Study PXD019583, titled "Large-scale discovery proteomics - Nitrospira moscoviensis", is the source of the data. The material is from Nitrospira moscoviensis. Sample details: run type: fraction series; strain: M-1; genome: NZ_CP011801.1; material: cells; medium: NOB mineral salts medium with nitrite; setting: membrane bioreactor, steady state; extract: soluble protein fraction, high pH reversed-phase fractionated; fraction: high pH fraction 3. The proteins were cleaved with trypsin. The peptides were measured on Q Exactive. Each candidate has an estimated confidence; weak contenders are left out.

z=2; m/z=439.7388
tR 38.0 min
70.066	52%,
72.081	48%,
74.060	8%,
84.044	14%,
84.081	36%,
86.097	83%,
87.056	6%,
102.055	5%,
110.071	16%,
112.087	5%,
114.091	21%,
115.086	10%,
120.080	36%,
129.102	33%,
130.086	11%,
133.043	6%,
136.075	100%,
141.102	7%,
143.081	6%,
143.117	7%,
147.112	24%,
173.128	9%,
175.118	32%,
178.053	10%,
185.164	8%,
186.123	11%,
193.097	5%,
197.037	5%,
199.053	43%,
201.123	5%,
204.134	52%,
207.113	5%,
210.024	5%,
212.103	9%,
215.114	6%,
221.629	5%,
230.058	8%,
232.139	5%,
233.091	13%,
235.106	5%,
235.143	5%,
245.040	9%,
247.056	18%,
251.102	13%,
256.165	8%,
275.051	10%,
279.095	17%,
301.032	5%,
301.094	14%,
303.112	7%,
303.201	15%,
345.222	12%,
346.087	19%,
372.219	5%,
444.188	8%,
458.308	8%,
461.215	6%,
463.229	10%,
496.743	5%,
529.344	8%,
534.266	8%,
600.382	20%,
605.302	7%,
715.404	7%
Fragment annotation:
imm(L/I) 86.10
imm(R-NH3) 112.09
imm(Y) 136.08
y1 175.12
y2-NH3 215.11
y2 232.14
a2 251.10
internal AAL 256.17
b2 279.10
y3 345.22
y4 458.31
y5 529.34
y6 600.38
y7 715.40
Leading candidate: YDAALLGR
Reliability: near certain
Modifications: none; Molecular formula: C39H63N11O12; Precursor error: -3.1 ppm; Matched intensity: 32%; Cleavages seen: 7 of 7; Taxon: Nitrospira moscoviensis; Residues the ladder does not order: none